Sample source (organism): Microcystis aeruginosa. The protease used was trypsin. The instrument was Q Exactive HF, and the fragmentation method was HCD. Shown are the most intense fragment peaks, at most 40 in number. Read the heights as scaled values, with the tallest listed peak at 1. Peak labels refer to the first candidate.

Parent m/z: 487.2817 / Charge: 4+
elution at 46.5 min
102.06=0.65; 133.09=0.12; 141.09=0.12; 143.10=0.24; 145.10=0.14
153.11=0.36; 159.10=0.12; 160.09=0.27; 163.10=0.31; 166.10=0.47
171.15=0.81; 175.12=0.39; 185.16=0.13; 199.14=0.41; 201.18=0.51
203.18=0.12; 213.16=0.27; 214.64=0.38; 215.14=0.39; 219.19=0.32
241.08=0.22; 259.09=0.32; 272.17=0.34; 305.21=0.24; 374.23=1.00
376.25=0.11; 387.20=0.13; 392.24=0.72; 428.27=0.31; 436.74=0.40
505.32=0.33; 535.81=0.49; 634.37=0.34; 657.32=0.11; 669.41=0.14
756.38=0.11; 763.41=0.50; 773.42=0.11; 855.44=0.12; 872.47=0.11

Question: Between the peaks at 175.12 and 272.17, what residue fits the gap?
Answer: Observed difference: 97.05. Matching residue: proline (P). Residue mass: 97.05.

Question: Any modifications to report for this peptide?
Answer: Yes. To be listed: an iTRAQ 8-plex tag on the N-terminus.

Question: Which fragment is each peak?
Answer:
175.12	y1+ +R
272.17	y2+ +P
428.27	y3+ +R
214.64	y3++
387.20	y6++ +VMD
872.47	y7+ +V
436.74	y7++
535.81	y9++ +VV
392.24	b1+ +(+304.21)-S
505.32	b2+ +I
634.37	b3+ +E
763.41	b4+ +E
756.38	y6-NH3+
102.06	E immonium
305.21	intact tag

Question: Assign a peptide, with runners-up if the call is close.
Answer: (+304.21)-SIEELVVVVMDRPR, 99%

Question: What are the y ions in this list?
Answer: y1, y2, y3, y6, y7 and y9.